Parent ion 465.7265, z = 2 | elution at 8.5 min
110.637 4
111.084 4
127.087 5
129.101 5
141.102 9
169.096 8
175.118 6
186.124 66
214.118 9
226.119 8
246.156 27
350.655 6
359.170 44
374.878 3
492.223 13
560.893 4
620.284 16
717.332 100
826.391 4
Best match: NVPQMDAR [0.99]
Modified residues: none | Chemical formula: C37H63N13O13S | Measured neutral mass: 929.438 Da
Annotation:
175.12 → y1
186.12 → a2
214.12 → b2
226.12 → internal PQ
246.16 → y2
350.66 → y6-17(2+)
359.17 → y6(2+)
492.22 → y4
620.28 → y5
717.33 → y6

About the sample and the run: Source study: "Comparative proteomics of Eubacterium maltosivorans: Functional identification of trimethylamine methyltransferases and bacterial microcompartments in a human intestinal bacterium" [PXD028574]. The biological material was derived from Eubacterium maltosivorans. Sample conditions: material: cells; medium: basal medium with 2.5 g/L peptone and 2.5 g/L yeast extract; time: late exponential phase. Digestion was done with trypsin. The spectra come from Orbitrap Exploris 480, and fragmentation was by HCD.